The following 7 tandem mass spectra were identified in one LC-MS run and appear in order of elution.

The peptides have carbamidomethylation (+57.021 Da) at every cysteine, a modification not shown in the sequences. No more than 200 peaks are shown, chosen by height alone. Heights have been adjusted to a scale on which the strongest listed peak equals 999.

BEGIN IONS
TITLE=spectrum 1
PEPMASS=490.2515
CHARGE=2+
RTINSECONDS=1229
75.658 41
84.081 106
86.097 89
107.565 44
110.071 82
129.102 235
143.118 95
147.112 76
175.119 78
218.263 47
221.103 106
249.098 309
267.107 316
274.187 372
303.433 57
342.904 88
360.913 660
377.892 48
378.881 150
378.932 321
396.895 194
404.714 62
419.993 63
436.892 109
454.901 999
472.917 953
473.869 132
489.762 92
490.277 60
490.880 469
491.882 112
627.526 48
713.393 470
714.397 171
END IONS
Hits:
1. EHPAVGDVR (0.90)
Fragment annotation: 175.12 is y1 | 274.19 is y2 | 713.39 is y7 | 267.11 is b2 | 249.10 is b2-H2O | 110.07 is Imm-H | 714.40 is y7 isotope

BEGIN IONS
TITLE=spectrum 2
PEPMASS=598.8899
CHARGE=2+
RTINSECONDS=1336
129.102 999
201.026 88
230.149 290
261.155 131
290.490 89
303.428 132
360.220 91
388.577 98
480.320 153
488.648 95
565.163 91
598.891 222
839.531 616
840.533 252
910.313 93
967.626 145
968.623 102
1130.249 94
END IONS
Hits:
1. TKKPVVLAVNK (0.90)
Fragment annotation: 261.16 is y2 | 360.22 is y3 | 839.53 is y8 | 967.63 is y9 | 230.15 is b2 | 129.10 is y1-H2O | 598.89 is p^2 | 480.32 is PVVLA internal | 840.53 is y8 isotope | 968.62 is y9 isotope

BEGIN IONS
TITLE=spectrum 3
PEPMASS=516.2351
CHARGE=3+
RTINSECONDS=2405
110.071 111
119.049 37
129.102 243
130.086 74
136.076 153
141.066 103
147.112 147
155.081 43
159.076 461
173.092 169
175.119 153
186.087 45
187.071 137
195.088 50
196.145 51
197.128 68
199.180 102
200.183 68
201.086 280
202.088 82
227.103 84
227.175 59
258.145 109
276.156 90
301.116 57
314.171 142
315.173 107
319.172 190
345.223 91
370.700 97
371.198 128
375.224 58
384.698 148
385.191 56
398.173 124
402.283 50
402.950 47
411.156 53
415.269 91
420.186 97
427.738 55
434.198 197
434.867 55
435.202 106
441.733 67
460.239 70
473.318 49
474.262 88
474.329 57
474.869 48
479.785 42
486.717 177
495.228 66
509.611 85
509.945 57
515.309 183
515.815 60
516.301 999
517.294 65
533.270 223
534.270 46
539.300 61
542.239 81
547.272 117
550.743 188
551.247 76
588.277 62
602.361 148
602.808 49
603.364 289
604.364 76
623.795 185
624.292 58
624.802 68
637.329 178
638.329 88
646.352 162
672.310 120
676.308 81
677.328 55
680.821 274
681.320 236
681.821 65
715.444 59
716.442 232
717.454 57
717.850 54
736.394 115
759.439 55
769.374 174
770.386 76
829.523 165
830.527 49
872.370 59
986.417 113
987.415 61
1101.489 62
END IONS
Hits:
1. DANAERDVEGDVEK (0.90)
Fragment annotation: 147.11 is y1 | 276.16 is y2 | 375.22 is y3 | 547.27 is y5 | 676.31 is y6 | 588.28 is y10^2 | 623.80 is y11^2 | 680.82 is y12^2 | 187.07 is b2 | 301.12 is b3 | 129.10 is y1-H2O | 130.09 is y1-NH3 | 258.15 is y2-H2O | 672.31 is y12-NH3^2 | 159.08 is a2 | 624.29 is y11^2 isotope | 681.32 is y12^2 isotope | 681.82 is y12^2 2nd isotope

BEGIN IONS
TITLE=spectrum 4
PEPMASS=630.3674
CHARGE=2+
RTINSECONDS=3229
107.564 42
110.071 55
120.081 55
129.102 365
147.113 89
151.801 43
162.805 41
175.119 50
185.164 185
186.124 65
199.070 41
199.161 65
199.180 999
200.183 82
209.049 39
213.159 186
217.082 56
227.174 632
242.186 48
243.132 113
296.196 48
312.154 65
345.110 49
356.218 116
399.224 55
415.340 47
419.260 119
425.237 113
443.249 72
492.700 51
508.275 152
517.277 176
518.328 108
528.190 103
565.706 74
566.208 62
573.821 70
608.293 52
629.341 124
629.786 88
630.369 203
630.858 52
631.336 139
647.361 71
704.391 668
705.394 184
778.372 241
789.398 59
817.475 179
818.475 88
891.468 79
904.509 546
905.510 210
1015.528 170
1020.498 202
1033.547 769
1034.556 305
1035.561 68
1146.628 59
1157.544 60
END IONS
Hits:
1. LLESIGEVSGKK (0.90)
Fragment annotation: 147.11 is y1 | 419.26 is y4 | 518.33 is y5 | 704.39 is y7 | 817.48 is y8 | 904.51 is y9 | 1033.55 is y10 | 517.28 is y10^2 | 1146.63 is y11 | 573.82 is y11^2 | 227.17 is b2 | 356.22 is b3 | 443.25 is b4 | 129.10 is y1-H2O | 1015.53 is y10-H2O | 508.28 is y10-H2O^2 | 425.24 is b4-H2O | 199.18 is a2 | 186.12 is GK internal | 199.07 is ES-H2O internal | 217.08 is ES internal | 243.13 is LE internal | 399.22 is IGEV internal | 200.18 is a2 isotope | 705.39 is y7 isotope | 818.48 is y8 isotope | 905.51 is y9 isotope | 1034.56 is y10 isotope | 1035.56 is y10 2nd isotope

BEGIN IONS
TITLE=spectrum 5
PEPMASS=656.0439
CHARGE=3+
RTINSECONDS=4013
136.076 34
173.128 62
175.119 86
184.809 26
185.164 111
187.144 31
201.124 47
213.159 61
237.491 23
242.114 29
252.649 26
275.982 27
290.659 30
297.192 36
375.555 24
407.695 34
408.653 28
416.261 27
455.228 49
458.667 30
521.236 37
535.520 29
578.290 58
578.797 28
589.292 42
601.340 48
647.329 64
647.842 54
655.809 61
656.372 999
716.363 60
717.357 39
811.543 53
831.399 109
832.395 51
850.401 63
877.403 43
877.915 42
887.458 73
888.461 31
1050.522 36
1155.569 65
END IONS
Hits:
1. KKINITIPAGVDDGQQLR (0.90)
Fragment annotation: 175.12 is y1 | 416.26 is y3 | 601.34 is y5 | 716.36 is y6 | 831.40 is y7 | 1155.57 is y11 | 578.29 is y11^2 | 811.54 is b7 | 407.70 is y7-NH3^2 | 578.80 is y11^2 isotope | 832.40 is y7 isotope

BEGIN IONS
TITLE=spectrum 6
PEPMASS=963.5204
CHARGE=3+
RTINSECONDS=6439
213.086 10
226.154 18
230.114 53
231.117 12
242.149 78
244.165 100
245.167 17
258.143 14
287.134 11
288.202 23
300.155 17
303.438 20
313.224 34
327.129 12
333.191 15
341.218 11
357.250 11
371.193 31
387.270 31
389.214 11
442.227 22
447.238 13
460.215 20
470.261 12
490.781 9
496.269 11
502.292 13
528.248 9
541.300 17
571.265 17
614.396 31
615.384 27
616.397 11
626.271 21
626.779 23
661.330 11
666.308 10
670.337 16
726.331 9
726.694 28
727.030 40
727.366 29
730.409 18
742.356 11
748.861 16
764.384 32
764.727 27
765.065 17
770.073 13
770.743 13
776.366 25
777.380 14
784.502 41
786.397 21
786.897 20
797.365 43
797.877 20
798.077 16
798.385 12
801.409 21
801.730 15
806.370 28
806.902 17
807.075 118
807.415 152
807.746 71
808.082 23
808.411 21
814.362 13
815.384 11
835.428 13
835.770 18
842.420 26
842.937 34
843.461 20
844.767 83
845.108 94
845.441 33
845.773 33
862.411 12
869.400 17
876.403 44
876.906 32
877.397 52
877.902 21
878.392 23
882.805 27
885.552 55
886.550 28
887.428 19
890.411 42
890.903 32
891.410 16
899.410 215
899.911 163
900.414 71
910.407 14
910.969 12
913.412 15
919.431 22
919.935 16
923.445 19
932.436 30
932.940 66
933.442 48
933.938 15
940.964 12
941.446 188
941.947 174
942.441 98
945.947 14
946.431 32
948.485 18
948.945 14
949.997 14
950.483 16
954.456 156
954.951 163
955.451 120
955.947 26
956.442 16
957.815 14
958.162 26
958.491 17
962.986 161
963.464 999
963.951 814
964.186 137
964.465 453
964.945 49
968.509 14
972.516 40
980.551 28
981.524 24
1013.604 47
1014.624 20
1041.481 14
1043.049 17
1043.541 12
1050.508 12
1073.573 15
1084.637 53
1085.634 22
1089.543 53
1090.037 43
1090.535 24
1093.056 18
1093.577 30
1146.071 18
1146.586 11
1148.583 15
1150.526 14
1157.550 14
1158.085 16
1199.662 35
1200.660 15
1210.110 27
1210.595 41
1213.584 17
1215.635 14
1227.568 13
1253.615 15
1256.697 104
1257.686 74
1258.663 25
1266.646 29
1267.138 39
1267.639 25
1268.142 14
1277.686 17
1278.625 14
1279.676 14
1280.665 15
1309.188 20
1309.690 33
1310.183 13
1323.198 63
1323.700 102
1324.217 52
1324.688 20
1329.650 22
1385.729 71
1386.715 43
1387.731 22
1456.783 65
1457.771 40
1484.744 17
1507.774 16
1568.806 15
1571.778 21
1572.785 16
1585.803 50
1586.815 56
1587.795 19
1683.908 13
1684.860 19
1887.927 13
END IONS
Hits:
1. RSTDVLEIRELLEEHNAGDIQIIPK (0.90)
Fragment annotation: 244.17 is y2 | 357.25 is y3 | 460.22 is b4 | 801.41 is b7 | 910.97 is b15^2 | 1089.54 is b19^2 | 1146.07 is b20^2 | 1210.11 is b21^2 | 1266.65 is b22^2 | 1323.20 is b23^2 | 226.15 is y2-H2O | 245.17 is y2 isotope | 1090.04 is b19^2 isotope | 1090.54 is b19^2 2nd isotope | 1267.14 is b22^2 isotope | 1267.64 is b22^2 2nd isotope | 1268.14 is b22^2 3rd isotope | 1323.70 is b23^2 isotope
Likely interfering peptide: VAAVEAEGDAQTGINIVLR (2+), giving 242.15 is b3 | 288.20 is y2 | 341.22 is b4 | 387.27 is y3 | 470.26 is b5 | 541.30 is b6 | 614.40 is y5 | 670.34 is b7 | 784.50 is y7 | 885.55 is y8 | 1013.60 is y9 | 1041.48 is b11 | 1256.70 is y12 | 1385.73 is y13

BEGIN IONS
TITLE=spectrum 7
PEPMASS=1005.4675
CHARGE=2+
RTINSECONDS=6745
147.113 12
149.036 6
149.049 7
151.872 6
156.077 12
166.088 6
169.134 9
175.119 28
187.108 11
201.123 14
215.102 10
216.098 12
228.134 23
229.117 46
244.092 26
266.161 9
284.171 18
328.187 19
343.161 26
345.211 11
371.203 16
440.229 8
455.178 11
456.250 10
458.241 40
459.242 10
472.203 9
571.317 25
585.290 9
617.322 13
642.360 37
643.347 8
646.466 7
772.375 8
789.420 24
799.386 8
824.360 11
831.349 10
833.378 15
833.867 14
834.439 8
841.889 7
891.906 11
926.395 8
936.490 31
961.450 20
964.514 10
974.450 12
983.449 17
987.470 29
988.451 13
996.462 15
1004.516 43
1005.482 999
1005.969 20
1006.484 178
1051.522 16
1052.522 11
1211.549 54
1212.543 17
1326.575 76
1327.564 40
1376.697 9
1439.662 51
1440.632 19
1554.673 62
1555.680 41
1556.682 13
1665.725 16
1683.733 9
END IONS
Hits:
1. IDVQDLDCDFFALSSHK (0.99)
Fragment annotation: 147.11 is y1 | 284.17 is y2 | 371.20 is y3 | 458.24 is y4 | 571.32 is y5 | 642.36 is y6 | 789.42 is y7 | 936.49 is y8 | 1051.52 is y9 | 1211.55 is y10 | 1326.58 is y11 | 1439.66 is y12 | 1554.67 is y13 | 841.89 is y14^2 | 229.12 is b2 | 328.19 is b3 | 456.25 is b4 | 799.39 is b7 | 266.16 is y2-H2O | 440.23 is y4-H2O | 1665.73 is y14-NH3 | 833.38 is y14-NH3^2 | 201.12 is a2 | 996.46 is p-H2O^2 | 187.11 is DV-CO internal | 215.10 is DV internal | 216.10 is QD-CO internal | 228.13 is VQ internal | 244.09 is QD internal | 343.16 is DVQ internal | 472.20 is QDLD internal | 459.24 is y4 isotope | 1052.52 is y9 isotope | 1212.54 is y10 isotope | 1555.68 is y13 isotope | 1556.68 is y13 2nd isotope

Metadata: The analysed material came from Bacillus atrophaeus ATCC 9372. Shotgun proteomics was used to catalogue the proteome of Bacillus atrophaeus spores, a biological indicator used to test decontamination procedures. Four spore protein samples were analysed. The sample: strain: ATCC 9372; material: spores; extract: SDS-PAGE single band, trypsin digest. The proteins had been digested by trypsin. MS used: Q Exactive HF.